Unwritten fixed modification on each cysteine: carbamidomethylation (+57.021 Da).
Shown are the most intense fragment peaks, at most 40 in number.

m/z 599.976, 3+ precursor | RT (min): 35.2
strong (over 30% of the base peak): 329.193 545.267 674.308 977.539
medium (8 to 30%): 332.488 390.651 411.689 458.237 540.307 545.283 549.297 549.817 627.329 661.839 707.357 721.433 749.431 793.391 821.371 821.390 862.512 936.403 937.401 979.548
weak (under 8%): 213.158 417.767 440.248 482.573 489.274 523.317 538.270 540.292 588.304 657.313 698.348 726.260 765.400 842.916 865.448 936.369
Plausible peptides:
1. LVTAHGGLIDFESEPGR | high
Share of listed intensity explained: 63%
Bonds covered: 9 of 16
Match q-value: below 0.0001
Protein: histidine kinase (CCNA_01814, A0A0H3C7H1)
Taxon: Caulobacter vibrioides
Observed mass: 1796.906 Da
Order not fixed by the main ion series: T3-L8, P15-R17
Explained peaks: {"545.267": "y5", "674.308": "y6", "977.539": "b10", "329.193": "y3", "749.431": "b8", "862.512": "b9", "821.371": "y7", "721.433": "a8", "936.403": "y8", "627.329": "b12^2+", "661.839": "b13-H2O^2+", "458.237": "y4", "793.391": "y15^2+", "842.916": "y16^2+", "213.158": "b2", "489.274": "b10^2+"}

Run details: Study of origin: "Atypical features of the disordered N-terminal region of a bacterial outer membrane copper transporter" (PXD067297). The sample comes from Caulobacter vibrioides NA1000. Sample conditions: strain: NA1000; medium: PYE. enzyme=trypsin. The measurements were made on timsTOF Pro.